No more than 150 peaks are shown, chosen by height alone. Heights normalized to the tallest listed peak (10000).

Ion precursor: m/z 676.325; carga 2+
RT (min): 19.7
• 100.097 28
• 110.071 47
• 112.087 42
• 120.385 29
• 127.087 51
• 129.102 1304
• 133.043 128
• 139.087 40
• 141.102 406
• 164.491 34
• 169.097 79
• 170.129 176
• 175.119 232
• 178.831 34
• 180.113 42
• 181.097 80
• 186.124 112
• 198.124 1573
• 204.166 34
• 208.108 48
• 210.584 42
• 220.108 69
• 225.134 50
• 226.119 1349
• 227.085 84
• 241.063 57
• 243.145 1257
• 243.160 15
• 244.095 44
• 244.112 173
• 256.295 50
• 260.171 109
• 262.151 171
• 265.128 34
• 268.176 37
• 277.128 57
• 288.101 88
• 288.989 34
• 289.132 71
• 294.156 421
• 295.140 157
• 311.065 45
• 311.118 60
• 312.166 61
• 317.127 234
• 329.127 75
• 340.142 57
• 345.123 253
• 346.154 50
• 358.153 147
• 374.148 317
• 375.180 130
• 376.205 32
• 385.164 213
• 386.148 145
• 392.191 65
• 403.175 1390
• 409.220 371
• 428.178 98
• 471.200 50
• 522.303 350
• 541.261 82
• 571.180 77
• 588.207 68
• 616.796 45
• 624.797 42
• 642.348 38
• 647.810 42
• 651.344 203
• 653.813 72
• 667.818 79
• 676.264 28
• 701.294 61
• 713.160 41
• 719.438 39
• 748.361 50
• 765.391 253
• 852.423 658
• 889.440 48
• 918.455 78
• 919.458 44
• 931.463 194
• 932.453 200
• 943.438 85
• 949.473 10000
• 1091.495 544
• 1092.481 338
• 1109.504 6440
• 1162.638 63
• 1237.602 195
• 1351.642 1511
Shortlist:
- [Carbamidomethyl]-GKC[Carbamidomethyl]PSNEIFSR	likely, 65%
- GK[Carbamidomethyl]C[Carbamidomethyl]PSNEIFSR	unlikely, 20%
- something else	unlikely, 15%
Positional isomers that this scan does not fully resolve.
Precursor neutral mass: 1350.635 Da
Peak identities under the best match:
y1	175.119
y2	262.151
y3	409.220
y4	522.303
y5	651.344
y6	765.391
y7	852.423
y8	949.473
y9	1109.504
y10	1237.602
b2	243.145
b3	403.175
b8	943.438
y3-NH3	392.191
y6-NH3	748.361
y8-H2O	931.463
y8-NH3	932.453
y9-H2O	1091.495
y9-NH3	1092.481
b2-H2O	225.134
b2-NH3	226.119
b3-H2O	385.164
b3-NH3	386.148
a3	375.180
p-NH3++	667.818
p	1351.642
int. NE	244.095
int. KC[Carbamidomethyl]	289.132
int. C[Carbamidomethyl]PS	345.123
int. PSNE	428.178
int. PSNEI	541.261
imm. R-NH3	112.087
imm. C(cam)	133.043

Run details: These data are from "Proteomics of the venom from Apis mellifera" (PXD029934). Organism of origin: Apis mellifera. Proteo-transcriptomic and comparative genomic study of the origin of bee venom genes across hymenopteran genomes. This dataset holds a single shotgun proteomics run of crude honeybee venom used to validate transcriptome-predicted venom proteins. Sample conditions: material: crude venom. The protease used was trypsin. Source instrument: Q Exactive HF-X.